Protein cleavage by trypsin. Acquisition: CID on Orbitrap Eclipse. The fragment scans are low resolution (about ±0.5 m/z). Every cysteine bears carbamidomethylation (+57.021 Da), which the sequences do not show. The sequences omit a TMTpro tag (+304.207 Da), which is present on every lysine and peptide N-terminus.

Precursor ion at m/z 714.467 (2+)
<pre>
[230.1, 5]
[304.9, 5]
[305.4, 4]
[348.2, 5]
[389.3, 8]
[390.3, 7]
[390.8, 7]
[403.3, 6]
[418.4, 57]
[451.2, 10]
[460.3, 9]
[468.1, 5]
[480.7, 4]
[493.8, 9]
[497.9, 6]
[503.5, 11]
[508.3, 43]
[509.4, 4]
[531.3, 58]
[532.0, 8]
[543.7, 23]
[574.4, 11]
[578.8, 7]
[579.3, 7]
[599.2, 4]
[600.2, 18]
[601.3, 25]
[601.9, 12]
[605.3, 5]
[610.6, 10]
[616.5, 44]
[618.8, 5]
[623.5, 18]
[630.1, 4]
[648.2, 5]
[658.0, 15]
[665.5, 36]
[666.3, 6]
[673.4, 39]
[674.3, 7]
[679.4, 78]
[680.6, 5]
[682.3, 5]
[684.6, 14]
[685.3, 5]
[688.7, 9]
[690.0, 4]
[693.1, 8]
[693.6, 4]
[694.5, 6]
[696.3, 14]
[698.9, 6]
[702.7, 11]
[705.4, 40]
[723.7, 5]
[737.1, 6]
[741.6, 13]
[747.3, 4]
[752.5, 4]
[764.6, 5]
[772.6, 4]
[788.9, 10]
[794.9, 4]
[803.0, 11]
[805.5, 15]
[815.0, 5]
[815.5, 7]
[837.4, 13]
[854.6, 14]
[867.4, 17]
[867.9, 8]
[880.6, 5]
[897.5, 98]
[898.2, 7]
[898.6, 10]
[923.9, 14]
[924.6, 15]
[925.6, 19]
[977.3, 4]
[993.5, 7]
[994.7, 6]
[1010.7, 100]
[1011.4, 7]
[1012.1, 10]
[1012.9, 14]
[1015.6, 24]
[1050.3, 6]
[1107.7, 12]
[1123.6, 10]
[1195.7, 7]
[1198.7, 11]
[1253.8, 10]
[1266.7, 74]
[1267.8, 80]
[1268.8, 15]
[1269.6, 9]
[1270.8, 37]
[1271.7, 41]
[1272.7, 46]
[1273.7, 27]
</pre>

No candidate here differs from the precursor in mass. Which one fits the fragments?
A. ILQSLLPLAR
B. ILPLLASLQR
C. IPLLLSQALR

B: ILPLLASLQR. b and y ions with a match: 6 for A, 11 for B and 6 for C.

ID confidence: firm, 99%
Annotation: b1+ at 418.4; b2+ at 531.3; y5+ at 574.4; parent-H2O++ at 705.4; b4+ at 741.6; b5+ at 854.6; y8+ at 897.5; b6+ at 925.6; y9-NH3+ at 993.5; y9+ at 1010.7; b8-H2O+ at 1107.7; b9+ at 1253.8